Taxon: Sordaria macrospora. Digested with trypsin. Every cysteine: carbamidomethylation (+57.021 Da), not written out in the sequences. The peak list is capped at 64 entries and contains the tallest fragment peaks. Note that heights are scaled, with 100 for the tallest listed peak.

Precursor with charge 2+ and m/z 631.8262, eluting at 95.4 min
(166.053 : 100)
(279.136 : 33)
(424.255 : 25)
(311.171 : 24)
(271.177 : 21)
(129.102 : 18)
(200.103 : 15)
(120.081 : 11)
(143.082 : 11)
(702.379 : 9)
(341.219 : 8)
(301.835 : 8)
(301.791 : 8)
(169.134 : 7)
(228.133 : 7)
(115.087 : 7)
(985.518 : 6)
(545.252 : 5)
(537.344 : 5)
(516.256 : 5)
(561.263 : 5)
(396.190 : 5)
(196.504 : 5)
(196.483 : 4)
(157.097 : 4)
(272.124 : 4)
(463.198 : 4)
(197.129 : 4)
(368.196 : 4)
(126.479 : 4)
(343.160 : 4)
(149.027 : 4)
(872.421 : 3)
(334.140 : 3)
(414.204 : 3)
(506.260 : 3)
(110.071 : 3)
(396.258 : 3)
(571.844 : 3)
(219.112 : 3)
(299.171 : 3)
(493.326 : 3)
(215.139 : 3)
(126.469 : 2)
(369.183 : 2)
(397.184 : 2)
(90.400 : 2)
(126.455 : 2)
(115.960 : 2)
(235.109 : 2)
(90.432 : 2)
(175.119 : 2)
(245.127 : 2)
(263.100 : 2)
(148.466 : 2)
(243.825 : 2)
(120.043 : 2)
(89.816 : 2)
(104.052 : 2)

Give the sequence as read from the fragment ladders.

The precursor appears at m/z 631.8262 with charge 2+; its neutral mass is 1261.638 Da.

Reading from the C-terminal end, the y series starts at water plus a proton (19.018):
y1 166.053: +147.035 = M(+15.99)
y2 279.136: +113.083 = L/I
y4 506.260: +227.124 = a gap consistent with A + R, or L/I + N, or Q + V
y6 702.379: +196.119 = a gap consistent with P + V
Between the last y ion and the whole peptide (MH+): 560.27 = an unassigned stretch

b ladder from the N-terminus, baseline proton = 1.007:
b2 143.082: +142.075 = a mass that would fit A + A
b3 200.103: +57.021 = G
b4 299.171: +99.068 = V
b5 414.204: +115.033 = D
b6 561.263: +147.059 = F

Combined: [142.075]GVDF[196.119][227.124]LM(ox). These steps give only the mass of each gap. L stands for leucine or isoleucine, which have the same mass.

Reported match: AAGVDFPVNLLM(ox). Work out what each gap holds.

142.075: AA, 142.074 by calculation
196.119: PV, 196.121 by calculation
227.124: NL, 227.127 by calculation
The peptide's calculated mass is 1261.638 Da.

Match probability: 0.99
Annotation: imm(M) (104.052); a2 (115.087); imm(F) (120.081); int(GV-CO) (129.102); b2 (143.082); int(GV) (157.097); y1 (166.053); int(PV-CO) (169.134); int(PV) (197.129); b3 (200.103); y2-CH4SO (215.139); int(NL) (228.133); int(DF-CO) (235.109); int(FP) (245.127); int(DF) (263.100); a4 (271.177); int(GVD) (272.124); y2 (279.136); b4 (299.171); int(PVN) (311.171); int(NLL) (341.219); int(AGVD) (343.160); b5-H2O (396.190); b5 (414.204); int(PVNL) (424.255); y4 (506.260); b6 (561.263); y6 (702.379)